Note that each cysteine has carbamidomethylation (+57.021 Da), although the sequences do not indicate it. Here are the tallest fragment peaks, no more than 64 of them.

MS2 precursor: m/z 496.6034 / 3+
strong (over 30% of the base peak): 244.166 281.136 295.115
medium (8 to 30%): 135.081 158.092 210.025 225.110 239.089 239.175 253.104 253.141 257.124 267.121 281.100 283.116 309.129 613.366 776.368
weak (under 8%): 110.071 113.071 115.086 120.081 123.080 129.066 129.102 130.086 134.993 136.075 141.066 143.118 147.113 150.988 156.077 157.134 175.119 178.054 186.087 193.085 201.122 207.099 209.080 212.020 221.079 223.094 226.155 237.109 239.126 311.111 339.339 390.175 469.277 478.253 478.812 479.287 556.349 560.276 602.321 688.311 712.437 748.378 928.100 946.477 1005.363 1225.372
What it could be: {"NADRFTAVGAQIPK": "probable"}
Molecular formula: C65H106N20O20
Theoretical neutral mass: 1486.7892 Da
Precursor error: -0.6 ppm
Intensity explained: 23%
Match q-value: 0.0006
Source protein: ATP-dependent zinc metalloprotease FtsH (ftsH, Q31RJ0)
Protein positions: 179-192
Species: Synechococcus elongatus
What each peak is:
  120.081 Imm-F
  129.102 y1-H2O
  130.086 y1-NH3
  147.113 y1
  158.092 a2
  186.087 b2
  226.155 y2-H2O
  244.166 y2
  556.349 y5
  613.366 y6
  688.311 b6-NH3
  712.437 y7
  748.378 a7
  776.368 b7

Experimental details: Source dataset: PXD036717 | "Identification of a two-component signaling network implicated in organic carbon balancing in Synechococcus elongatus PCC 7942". In terms of species, the sample is from Synechococcus elongatus PCC 7942 = FACHB-805. Enzyme: trypsin. The experiment used Q Exactive as its mass spectrometer. Charge deconvolution was applied to those fragments whose charge was readable.